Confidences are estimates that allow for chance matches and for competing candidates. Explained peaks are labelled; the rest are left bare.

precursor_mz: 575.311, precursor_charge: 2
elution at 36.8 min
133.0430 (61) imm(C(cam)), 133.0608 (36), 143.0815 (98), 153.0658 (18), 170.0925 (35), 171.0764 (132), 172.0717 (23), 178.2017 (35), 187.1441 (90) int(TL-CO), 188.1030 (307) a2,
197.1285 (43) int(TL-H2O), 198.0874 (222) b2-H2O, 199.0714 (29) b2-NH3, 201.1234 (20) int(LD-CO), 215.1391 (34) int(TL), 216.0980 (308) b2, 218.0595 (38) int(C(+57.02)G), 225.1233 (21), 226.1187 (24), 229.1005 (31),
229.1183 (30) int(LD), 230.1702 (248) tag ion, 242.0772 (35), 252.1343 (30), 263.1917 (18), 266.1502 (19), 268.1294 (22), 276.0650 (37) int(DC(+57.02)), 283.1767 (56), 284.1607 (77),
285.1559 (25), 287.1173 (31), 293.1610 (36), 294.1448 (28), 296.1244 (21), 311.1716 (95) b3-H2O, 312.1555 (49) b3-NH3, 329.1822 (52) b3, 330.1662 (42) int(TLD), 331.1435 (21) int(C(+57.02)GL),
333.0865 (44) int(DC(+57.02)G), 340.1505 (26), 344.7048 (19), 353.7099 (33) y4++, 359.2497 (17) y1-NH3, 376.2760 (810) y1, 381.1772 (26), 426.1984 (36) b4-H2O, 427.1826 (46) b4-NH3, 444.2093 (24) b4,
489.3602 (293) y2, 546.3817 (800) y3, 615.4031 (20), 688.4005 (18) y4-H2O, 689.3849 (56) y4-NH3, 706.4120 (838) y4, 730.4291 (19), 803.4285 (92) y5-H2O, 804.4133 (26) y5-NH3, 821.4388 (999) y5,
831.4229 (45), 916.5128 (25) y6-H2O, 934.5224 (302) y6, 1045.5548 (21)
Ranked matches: {"NTLDC(+57.02)GLK(+229.16)": 0.99}
Share of listed intensity explained: 86%; Cleavages seen: 6 of 7; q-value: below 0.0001; Taxon: Mus musculus; Observed mass: 1148.607 Da

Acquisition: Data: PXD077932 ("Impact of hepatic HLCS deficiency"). The sample material stems from Mus musculus. Digest: trypsin. MS/MS on Orbitrap Fusion Lumos, fragmentation by HCD.